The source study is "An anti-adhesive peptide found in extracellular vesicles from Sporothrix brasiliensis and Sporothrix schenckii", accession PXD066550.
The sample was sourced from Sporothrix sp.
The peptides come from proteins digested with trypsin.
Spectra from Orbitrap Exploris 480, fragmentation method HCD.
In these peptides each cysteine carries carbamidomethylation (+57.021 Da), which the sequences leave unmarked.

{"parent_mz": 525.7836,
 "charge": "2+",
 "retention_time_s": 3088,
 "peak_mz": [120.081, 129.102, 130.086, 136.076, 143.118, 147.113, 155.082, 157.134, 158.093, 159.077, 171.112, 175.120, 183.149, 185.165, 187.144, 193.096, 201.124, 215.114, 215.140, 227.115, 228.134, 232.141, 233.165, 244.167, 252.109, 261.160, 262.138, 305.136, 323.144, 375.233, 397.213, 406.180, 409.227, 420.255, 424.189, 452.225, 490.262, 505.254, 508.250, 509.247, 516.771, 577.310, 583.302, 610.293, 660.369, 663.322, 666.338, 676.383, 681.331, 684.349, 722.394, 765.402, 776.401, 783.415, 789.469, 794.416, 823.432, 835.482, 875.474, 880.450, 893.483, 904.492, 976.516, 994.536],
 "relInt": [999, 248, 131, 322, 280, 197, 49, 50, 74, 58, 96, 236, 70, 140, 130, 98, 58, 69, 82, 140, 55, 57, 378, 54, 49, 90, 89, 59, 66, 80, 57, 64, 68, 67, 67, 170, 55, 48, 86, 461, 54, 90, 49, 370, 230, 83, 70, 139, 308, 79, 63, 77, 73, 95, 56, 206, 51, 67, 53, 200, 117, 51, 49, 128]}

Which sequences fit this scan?
  GLGYGIDTVR: very high

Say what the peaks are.
175.120	y1
375.233	y3
490.262	y4
660.369	y6
823.432	y7
880.450	y8
171.112	b2
228.134	b3
158.093	y1-NH3
976.516	y9-NH3
143.118	a2
516.771	parent-H2O++
136.076	immonium Y
Probably mixed in: FLANHTVLATGGYGR (3+), giving y2 232.141, b2 261.160, y4 452.225, y5 509.247, b5 583.302, y6 610.293, y7 681.331, b6 684.349, b7 783.415, y8 794.416, y9 893.483, y10 994.536